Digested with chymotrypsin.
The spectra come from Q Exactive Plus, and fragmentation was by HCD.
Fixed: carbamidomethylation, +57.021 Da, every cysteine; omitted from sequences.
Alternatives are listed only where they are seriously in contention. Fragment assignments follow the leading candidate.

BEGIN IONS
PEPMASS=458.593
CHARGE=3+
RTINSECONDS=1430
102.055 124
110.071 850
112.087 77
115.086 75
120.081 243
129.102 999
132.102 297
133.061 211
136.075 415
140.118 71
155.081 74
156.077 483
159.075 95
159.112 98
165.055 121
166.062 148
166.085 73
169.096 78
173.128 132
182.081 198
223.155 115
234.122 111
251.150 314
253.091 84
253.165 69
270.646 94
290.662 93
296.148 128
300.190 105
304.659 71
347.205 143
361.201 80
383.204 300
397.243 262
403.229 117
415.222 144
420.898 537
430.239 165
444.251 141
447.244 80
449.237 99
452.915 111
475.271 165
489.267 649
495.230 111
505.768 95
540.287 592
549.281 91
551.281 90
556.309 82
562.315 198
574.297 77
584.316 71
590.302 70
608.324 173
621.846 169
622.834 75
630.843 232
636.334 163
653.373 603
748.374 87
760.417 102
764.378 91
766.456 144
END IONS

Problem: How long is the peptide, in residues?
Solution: Residue count: 11.

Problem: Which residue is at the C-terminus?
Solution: Leucine or isoleucine, symbol L/I.

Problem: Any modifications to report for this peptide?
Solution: No, none to report.

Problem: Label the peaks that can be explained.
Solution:
m/z 132.102: y1
m/z 403.229: y3
m/z 540.287: y4
m/z 270.646: y4^2
m/z 653.373: y5
m/z 766.456: y6
m/z 562.315: y9^2
m/z 630.843: y10^2
m/z 420.898: y10^3
m/z 251.150: b2
m/z 608.324: b5
m/z 304.659: b5^2
m/z 361.201: b6^2
m/z 621.846: b10^2
m/z 636.334: y5-NH3
m/z 590.302: b5-H2O
m/z 296.148: b5-NH3^2
m/z 223.155: a2
m/z 452.915: p-NH3^3
m/z 495.230: int HDNK
m/z 110.071: imm. H
m/z 112.087: imm. R-NH3

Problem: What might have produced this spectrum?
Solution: LHDNKIIHRDL
Conf.: 99%
Not ruled out: nothing close